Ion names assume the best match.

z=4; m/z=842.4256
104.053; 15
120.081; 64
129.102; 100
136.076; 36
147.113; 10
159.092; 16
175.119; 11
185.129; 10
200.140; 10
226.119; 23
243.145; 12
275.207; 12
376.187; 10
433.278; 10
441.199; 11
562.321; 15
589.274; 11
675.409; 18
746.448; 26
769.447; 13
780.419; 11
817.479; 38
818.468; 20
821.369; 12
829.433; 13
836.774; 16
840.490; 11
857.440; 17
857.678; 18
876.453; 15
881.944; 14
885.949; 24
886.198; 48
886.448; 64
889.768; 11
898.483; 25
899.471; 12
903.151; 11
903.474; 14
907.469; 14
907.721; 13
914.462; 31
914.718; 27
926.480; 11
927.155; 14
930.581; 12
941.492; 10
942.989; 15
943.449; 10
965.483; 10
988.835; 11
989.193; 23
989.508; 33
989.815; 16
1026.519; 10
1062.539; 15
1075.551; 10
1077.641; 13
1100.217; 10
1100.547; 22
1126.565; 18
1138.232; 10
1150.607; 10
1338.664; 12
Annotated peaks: none made
Potential peptides: unidentified
Measured neutral mass: 3365.673 Da

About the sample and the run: The material is from Akkermansia muciniphila ATCC BAA-835. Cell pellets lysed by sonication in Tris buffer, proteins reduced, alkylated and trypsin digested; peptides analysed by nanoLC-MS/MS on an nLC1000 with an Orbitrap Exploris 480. The sample: strain: MucT (ATCC BAA-835); material: cells; medium: basal medium; treatment: vehicle control; time: 12 h. The enzyme used for digestion was trypsin. The instrument was Orbitrap Exploris 480, and the fragmentation method was HCD.